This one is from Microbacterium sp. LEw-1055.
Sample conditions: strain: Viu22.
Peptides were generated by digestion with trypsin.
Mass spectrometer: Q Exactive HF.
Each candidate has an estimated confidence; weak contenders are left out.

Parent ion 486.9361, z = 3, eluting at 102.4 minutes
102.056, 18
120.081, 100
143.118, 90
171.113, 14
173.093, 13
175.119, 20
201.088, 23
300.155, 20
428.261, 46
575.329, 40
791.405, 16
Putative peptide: GLAEVVVSEFGPVR
Chance of being right: 0.90
Modifications: none
Chemical formula: C66H107N17O20
Calculated monoisotopic mass: 1457.7878 Da
Intensity explained: 100%
Bonds covered: 5 of 13
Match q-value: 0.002
Precursor neutral mass: 1457.786 Da
Stretches of unproven order: G1-L2, A3-V7, S8-E9, G11-V13
Fragment annotation: E immonium (102.06) | F immonium (120.08) | a2 (143.12) | b2 (171.11) | AE-CO internal (173.09) | y1 (175.12) | AE internal (201.09) | AEV internal (300.16) | y4 (428.26) | y5 (575.33) | y7 (791.41)